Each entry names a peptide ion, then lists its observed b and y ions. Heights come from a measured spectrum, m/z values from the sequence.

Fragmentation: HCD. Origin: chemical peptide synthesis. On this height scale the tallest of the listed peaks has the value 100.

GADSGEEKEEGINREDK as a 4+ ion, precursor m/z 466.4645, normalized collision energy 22
129.066 | 9 <b2>
244.093 | 2 <b3>
262.140 | 1 <y2>
511.578 | 6 <y13+++>
540.588 | 17 <y14+++>
578.931 | 100 <y15+++>
766.863 | 1 <y13++>

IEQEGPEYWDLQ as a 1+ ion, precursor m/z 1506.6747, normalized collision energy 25
260.160 | 4 <y2>
500.235 | 4 <b4>
557.257 | 8 <b5>
561.267 | 19 <y4>
724.330 | 13 <y5>
783.352 | 40 <b7>
946.415 | 84 <b8>
950.425 | 68 <y7>
1007.447 | 100 <y8>
1132.495 | 87 <b9>
1136.490 | 30 <y9>
1247.521 | 70 <b10>
1264.548 | 36 <y10>
1360.606 | 77 <b11>

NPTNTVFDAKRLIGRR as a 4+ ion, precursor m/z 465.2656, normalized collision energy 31
175.119 | 22 <y1>
212.103 | 9 <b2>
313.151 | 3 <b3>
323.886 | 57 <y8+++>
362.228 | 14 <y9+++>
385.759 | 1 <y6++>
388.242 | 2 <y3>
411.251 | 100 <y10+++>
444.274 | 42 <y11+++>
449.806 | 4 <y7++>
477.956 | 31 <y12+++>
485.325 | 21 <y8++>
515.971 | 25 <y13+++>
528.241 | 5 <b5>
542.839 | 31 <y9++>
549.653 | 23 <y14+++>
582.004 | 9 <y15+++>
616.373 | 66 <y10++>
665.907 | 17 <y11++>
716.431 | 11 <y12++>
773.452 | 4 <y13++>
823.976 | 3 <y14++>

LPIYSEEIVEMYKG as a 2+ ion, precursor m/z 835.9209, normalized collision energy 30
204.134 | 39 <y2>
211.144 | 100 <b2>
324.228 | 27 <b3>
367.198 | 17 <y3>
487.292 | 10 <b4>
498.238 | 13 <y4>
574.324 | 7 <b5>
627.281 | 18 <y5>
726.349 | 18 <y6>
779.379 | 32 <y13++>
832.409 | 27 <b7>
839.433 | 10 <y7>
945.493 | 16 <b8>
968.476 | 11 <y8>
1097.518 | 10 <y9>
1173.604 | 15 <b10>
1184.550 | 41 <y10>
1347.614 | 51 <y11>
1460.698 | 17 <y12>

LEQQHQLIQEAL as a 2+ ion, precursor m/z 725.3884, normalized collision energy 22
132.102 | 5 <y1>
203.139 | 8 <y2>
243.134 | 3 <b2>
332.182 | 10 <y3>
371.193 | 3 <b3>
439.230 | 1 <b7++>
460.240 | 21 <y4>
559.801 | 22 <b9++>
573.324 | 6 <y5>
604.325 | 5 <y10++>
624.323 | 100 <b10++>
659.841 | 87 <b11++>
764.369 | 5 <b6>
877.453 | 16 <b7>
951.526 | 2 <y8>
990.537 | 53 <b8>
1118.595 | 20 <b9>
1247.638 | 7 <b10>
1318.675 | 2 <b11>